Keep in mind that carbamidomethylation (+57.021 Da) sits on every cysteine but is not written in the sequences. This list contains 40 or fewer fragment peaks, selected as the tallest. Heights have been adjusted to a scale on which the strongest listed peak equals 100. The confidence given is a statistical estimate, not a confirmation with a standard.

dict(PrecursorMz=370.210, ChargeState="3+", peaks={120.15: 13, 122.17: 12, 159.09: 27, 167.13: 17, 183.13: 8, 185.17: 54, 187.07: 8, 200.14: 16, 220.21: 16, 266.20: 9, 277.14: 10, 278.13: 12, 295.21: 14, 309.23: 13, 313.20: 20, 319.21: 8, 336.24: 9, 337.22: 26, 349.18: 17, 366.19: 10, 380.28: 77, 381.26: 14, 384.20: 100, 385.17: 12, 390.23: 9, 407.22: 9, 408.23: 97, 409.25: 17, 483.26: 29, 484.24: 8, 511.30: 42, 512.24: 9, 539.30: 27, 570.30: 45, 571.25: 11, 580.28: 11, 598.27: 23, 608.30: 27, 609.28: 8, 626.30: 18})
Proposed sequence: R[+10.0083]VAAMSVAQR[+10.0083]
Conf.: 0.99
Competing matches: nothing close
Cleavages seen: 8 of 9
From protein: ATP-dependent RNA helicase DHX15 (DHX15, O43143)
Location: 195-204
Residues the ladder does not order: R1-V2
Interpreted peaks: 384.20 y3, 408.23 b4, 380.28 a4, 185.17 y1, 570.30 y5, 483.26 y4, 608.30 b6-H2O, 539.30 b5, 337.22 b3, 313.20 y2, 626.30 b6, 409.25 b4+i, 167.13 y1-H2O, 309.23 a3, 385.17 y3+i, 571.25 y5+i, 366.19 y3-H2O, 266.20 b2, 609.28 b6-H2O+i, 484.24 y4+i, 319.21 b3-H2O

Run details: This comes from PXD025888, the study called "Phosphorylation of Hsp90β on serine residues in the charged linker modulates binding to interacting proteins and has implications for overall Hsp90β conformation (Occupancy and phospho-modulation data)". Species: Homo sapiens. Acquisition instrument: Orbitrap Fusion. The fragment scans are low resolution (about ±0.5 m/z).